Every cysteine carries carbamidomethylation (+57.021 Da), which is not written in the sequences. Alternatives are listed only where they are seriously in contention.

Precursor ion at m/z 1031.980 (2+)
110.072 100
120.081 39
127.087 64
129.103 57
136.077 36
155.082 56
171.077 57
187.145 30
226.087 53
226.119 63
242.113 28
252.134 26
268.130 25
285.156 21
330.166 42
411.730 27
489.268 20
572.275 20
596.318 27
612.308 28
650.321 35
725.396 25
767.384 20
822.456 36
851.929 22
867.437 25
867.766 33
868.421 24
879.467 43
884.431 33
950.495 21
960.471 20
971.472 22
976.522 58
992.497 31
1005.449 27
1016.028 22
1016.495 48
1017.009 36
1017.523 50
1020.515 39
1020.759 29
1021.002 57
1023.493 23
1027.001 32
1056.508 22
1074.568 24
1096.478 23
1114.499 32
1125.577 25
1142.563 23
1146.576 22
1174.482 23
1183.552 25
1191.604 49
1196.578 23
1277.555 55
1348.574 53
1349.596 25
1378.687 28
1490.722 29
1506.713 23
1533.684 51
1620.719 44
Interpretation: TIDLSGQAYDDAYAEFQR
Conf.: 90%
Elemental formula: C90H131N23O33 | Intensity explained: 21% | Backbone bonds with an ion: 8 of 17 | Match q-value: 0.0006 | Measured neutral mass: 2061.945 Da | Stretches of unproven order: T1-D3, G6-Q7, A12-Y13, A14-R18
Assignments: 1277.555 = y(10), 1348.574 = y(11), 1533.684 = y(13), 1620.719 = y(14), 330.166 = b(3), 120.081 = imm. F, 136.077 = imm. Y, 650.321 = y(5), 884.431 = y(7), 1114.499 = y(9), 187.145 = a(2), 1096.478 = y(9)-H2O

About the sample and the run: Organisms in this study: Anolis carolinensis and Pogona vitticeps. Recorded for this sample: material: back skin. Proteins were proteolysed with trypsin. For these measurements the instrument was Orbitrap Exploris 480 and fragmentation was done by HCD.